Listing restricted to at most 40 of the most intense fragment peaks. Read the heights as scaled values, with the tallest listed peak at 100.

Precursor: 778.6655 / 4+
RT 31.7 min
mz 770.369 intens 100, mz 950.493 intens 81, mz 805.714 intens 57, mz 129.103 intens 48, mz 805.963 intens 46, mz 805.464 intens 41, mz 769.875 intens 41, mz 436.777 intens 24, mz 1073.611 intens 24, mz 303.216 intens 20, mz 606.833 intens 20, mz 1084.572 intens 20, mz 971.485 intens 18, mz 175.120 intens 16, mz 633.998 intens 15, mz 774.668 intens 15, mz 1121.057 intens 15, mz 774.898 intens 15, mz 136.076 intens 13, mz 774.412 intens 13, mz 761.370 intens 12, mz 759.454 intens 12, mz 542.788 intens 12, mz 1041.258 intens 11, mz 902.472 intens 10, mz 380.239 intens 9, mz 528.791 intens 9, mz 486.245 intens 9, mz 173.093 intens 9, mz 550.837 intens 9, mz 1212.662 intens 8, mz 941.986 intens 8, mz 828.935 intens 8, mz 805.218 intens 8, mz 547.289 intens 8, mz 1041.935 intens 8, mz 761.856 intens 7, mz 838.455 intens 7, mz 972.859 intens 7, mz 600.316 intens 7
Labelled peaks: [(175.120, "y1"), (759.454, "y6"), (380.239, "y6 2+"), (436.777, "y7 2+"), (550.837, "y9 2+"), (950.493, "y16 2+"), (633.998, "y16 3+"), (600.316, "b5"), (971.485, "b8"), (486.245, "b8 2+"), (1084.572, "b9"), (542.788, "b9 2+"), (1212.662, "b10"), (606.833, "b10 2+"), (941.986, "y16-NH3 2+"), (774.412, "precursor-NH3 4+"), (774.668, "precursor-NH3 4+ isotope")]
Call: ERAKDELEIKPFTSHDDLDIPAFLRR
Confidence: 90%
Other possibilities: none close
Modified residues: none | Elemental formula: C138H219N39O43 | Intensity explained: 36% | Cleavages seen: 8 of 25 | Protein match: Cell division protein FtsZ (ftsZ, A0A1M6CE60) | Precursor neutral mass: 3110.633 Da | Stretches of unproven order: E1-D5, E6-E8, P11-D17, L18-D19, P21-R25

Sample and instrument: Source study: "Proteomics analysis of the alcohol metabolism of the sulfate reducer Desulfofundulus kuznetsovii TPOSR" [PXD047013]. The sample under study is from Desulfofundulus sp. TPOSR. Conditions of this sample: strain: TPOSR (DSM 110707); genome: GCF_011393055.1; material: cells; treatment: lactate (20 mM) as electron donor; time: mid-exponential phase. Enzyme used for proteolysis: trypsin. Instrument: Orbitrap Exploris 480 (fragmentation by HCD).